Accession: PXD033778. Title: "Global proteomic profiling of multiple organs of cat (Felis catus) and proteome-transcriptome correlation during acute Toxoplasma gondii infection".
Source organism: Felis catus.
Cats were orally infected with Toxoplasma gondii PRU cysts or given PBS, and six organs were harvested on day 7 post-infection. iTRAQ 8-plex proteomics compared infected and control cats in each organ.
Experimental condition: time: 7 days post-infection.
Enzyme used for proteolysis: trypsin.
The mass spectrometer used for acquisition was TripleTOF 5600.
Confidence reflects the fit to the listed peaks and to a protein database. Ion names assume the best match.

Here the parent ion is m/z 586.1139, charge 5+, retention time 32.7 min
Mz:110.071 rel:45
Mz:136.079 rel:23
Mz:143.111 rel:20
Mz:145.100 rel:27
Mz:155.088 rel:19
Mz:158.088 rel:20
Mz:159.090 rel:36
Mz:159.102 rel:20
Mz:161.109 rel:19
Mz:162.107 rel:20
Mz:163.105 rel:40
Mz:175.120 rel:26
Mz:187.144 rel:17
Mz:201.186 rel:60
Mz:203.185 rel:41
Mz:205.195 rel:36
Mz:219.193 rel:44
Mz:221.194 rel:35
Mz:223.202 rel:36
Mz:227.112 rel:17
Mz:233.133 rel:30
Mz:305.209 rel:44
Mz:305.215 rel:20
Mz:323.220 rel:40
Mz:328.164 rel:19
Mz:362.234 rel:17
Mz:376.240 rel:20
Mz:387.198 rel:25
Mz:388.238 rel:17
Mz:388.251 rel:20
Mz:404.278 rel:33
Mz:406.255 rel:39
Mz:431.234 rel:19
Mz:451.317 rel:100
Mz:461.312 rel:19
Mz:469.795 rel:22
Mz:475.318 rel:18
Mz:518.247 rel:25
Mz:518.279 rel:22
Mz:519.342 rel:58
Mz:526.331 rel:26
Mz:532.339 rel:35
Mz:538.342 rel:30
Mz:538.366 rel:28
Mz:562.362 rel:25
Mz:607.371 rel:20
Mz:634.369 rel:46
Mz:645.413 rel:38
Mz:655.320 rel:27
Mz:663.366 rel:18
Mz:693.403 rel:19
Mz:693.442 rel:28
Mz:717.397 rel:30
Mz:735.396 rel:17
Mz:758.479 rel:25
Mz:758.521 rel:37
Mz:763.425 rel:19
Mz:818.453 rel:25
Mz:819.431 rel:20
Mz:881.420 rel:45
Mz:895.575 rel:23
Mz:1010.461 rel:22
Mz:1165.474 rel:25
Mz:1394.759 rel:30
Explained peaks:
  175.12 y1 +R
  431.23 y4 +AGQ
  655.32 y6 +HS
  328.16 y6^2+
  881.42 y8 +PE
  1010.46 y9 +E
  406.26 b1 +[+304.2054]-T
  519.34 b2 +L
  634.37 b3 +D
  818.45 b5-18
  110.07 imm. H
  305.21 whole tag
Match: [+304.2054]-TLDTTLQFPYK[+304.2054]EPEHSAGQR
Confidence in the match: probable, 90%
PTMs: an iTRAQ 8-plex tag on the N-terminus and an iTRAQ 8-plex tag on K11; Formula: C116[13C]14H204N34[15N]2O40; Precursor mass error: -3.9 ppm; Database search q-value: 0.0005; Source protein: Vav guanine nucleotide exchange factor 3 (VAV3, A0ABI7Y7W5); Residues: 757-776; Order taken from the database: T4-K11, P13-E14, H15-S16, A17-Q19